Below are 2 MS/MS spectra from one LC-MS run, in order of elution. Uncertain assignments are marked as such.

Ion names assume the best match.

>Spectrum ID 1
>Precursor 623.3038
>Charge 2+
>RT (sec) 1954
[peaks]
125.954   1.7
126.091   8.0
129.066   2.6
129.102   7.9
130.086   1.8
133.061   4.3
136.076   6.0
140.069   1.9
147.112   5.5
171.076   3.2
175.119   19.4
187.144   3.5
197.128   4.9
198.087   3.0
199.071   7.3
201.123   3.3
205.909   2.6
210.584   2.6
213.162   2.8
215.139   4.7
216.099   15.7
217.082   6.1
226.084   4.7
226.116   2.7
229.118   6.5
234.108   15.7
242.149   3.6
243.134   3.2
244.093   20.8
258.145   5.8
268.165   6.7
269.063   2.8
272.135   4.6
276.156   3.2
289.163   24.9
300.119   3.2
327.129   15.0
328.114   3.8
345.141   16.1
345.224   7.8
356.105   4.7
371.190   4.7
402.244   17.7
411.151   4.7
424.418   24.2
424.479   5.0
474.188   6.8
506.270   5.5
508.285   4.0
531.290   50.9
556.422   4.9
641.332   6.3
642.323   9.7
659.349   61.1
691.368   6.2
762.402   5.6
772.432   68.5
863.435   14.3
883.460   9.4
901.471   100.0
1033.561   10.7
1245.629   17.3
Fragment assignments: none made
First choice: unassigned
Observed mass: 1244.593 Da

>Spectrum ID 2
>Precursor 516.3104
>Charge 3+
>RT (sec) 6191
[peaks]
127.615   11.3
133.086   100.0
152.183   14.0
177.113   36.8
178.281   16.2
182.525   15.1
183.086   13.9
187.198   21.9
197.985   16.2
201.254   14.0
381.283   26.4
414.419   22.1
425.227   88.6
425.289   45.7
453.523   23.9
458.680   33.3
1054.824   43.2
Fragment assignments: none made
First choice: unidentified
Observed mass: 1545.909 Da

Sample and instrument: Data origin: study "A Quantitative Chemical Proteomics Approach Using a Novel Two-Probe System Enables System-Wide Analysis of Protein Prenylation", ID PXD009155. The study covers Homo sapiens and Mus musculus. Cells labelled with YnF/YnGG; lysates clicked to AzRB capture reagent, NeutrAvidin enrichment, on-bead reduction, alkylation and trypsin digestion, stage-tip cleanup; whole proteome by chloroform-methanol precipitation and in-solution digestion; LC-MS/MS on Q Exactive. The peptides come from proteins digested with trypsin. MS instrument: Q Exactive.